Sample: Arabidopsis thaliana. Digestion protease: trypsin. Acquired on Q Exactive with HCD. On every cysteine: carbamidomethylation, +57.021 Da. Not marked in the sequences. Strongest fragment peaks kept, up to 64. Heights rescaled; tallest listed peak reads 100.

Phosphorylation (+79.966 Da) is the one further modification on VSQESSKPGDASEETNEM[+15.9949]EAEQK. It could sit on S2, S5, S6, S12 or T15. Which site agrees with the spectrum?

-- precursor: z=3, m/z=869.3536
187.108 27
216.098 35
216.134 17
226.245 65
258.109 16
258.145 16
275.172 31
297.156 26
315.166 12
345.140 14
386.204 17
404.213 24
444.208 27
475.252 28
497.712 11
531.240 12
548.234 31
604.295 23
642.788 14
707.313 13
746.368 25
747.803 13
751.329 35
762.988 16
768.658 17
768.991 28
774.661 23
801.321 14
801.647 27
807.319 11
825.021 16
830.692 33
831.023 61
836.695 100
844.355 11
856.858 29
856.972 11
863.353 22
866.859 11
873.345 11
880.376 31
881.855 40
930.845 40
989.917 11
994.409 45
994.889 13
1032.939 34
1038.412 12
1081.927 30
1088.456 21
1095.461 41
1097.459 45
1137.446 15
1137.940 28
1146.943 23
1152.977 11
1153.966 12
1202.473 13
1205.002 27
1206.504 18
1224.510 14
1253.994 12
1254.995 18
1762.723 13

Agreement with y9^2+ at 548.234, y9 at 1095.461 and y10 at 1224.510 is found for S12 but not for T15. The ions b7 at 746.368, y16^2+ at 930.845 and y17^2+ at 994.889 fit S12 and not S6. S12 fits b7 at 746.368, y16^2+ at 930.845 and y17^2+ at 994.889; the alternative, S5, fails to. The peptide is VSQESSKPGDAS[+79.9663]EETNEM[+15.9949]EAEQK, with the modification on S12.

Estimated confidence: 99%
Fragment ions: 275.172: y2, 404.213: y3, 475.252: y4, 604.295: y5, 751.329: y6, 880.376: y7, 994.409: y8, 497.712: y8^2+, 1095.461: y9, 548.234: y9^2+, 1224.510: y10, 930.845: y16^2+, 994.889: y17^2+, 1038.412: y18^2+, 1081.927: y19^2+, 807.319: y21^3+, 1253.994: y22^2+, 187.108: b2, 315.166: b3, 444.208: b4, 531.240: b5, 746.368: b7, 258.145: y2-NH3, 386.204: y3-H2O, 1206.504: y10-H2O, 1762.723: y16-H3PO4, 881.855: y16-H3PO4^2+, 1032.939: y19-H3PO4^2+, 1097.459: y20-H3PO4^2+, 1137.446: y20-H2O^2+, 1137.940: y20-NH3^2+, 1205.002: y22-H3PO4^2+, 297.156: b3-H2O, 642.788: b13-H3PO4^2+, 707.313: b14-H3PO4^2+, 836.695: parent-H3PO4^3+, 863.353: parent-H2O^3+, 216.098: internal-SQ, 216.134: internal-SK, 258.109: internal-QE, 345.140: internal-SQE